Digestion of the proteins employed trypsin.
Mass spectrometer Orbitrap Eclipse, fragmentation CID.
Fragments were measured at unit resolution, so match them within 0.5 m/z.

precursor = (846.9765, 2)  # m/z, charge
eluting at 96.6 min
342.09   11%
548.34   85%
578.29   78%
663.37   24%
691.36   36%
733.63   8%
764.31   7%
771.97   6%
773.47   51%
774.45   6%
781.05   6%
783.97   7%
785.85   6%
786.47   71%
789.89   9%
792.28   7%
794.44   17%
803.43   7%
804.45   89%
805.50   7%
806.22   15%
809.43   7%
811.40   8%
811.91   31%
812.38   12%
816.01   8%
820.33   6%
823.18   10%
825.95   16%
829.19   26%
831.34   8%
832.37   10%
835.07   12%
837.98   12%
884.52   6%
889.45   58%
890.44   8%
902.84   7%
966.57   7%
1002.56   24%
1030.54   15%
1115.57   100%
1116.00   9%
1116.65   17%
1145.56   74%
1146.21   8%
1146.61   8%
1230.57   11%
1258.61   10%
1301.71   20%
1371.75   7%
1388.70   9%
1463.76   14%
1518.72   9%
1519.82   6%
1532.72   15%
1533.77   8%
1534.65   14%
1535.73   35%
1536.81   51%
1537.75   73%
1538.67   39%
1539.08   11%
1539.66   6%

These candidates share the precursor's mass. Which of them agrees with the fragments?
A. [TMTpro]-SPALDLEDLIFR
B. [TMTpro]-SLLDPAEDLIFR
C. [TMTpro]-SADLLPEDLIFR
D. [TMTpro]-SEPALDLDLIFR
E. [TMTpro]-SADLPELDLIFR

Candidate C. Matched b and y fragment ions: 9 for A, 10 for B, 16 for C, 8 for D and 13 for E.

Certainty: near certain, 99%
Explained peaks: {"548.34": "y4", "578.29": "b3", "663.37": "y5", "691.36": "b4", "786.47": "b5-H2O", "792.28": "y6", "804.45": "b5", "805.50": "b5 13C", "837.98": "precursor-H2O^2", "884.52": "b6-NH3", "889.45": "y7", "890.44": "y7 13C", "1002.56": "y8", "1030.54": "b7", "1115.57": "y9", "1145.56": "b8", "1230.57": "y10", "1258.61": "b9", "1301.71": "y11", "1371.75": "b10", "1518.72": "b11", "1519.82": "b11 13C"}